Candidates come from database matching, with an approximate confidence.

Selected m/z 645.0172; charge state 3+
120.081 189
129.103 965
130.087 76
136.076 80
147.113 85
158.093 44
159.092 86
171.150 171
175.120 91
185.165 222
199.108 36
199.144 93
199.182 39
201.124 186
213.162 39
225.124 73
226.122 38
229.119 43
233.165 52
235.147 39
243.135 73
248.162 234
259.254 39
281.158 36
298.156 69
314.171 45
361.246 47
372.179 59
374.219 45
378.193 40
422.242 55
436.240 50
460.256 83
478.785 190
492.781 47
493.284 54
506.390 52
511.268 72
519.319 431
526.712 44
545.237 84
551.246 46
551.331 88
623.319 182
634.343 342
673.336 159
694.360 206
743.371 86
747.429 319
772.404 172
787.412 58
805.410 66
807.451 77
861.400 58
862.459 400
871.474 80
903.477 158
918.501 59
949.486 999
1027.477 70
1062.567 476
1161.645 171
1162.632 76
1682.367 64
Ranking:
* KWDDKVVISDIDGTITK (confidence 99%)
Modified residues: none
Chemical formula: C86H141N21O29
Precursor mass error: +4.8 ppm
Backbone bonds with an ion: 13 of 16
Protein: Phosphatidate phosphatase LPIN3 (LPIN3, Q9BQK8)
Position in protein: 635-651
Organism: Homo sapiens
Residues whose order the peaks leave open: K1-W2, G13-T14
Fragment matches: 129.103 [y1-H2O], 130.087 [y1-NH3], 147.113 [y1], 158.093 [b2(2+)], 159.092 [Imm-W], 171.150 [int VV-CO], 185.165 [int VI-CO], 199.144 [int VV], 201.124 [int IS], 213.162 [int VI], 229.119 [int DI], 248.162 [y2], 298.156 [b2-NH3], 361.246 [y3], 374.219 [y7(2+)], 378.193 [b6-NH3(2+)], 436.240 [b7(2+)], 492.781 [b8(2+)], 493.284 [b8(2+) iso1], 519.319 [y5], 545.237 [b4], 634.343 [y6], 673.336 [b5], 747.429 [y7], 772.404 [b6], 862.459 [y8], 871.474 [b7], 949.486 [y9], 1062.567 [y10], 1161.645 [y11]

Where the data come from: organism=Homo sapiens. Acquired with HCD fragmentation.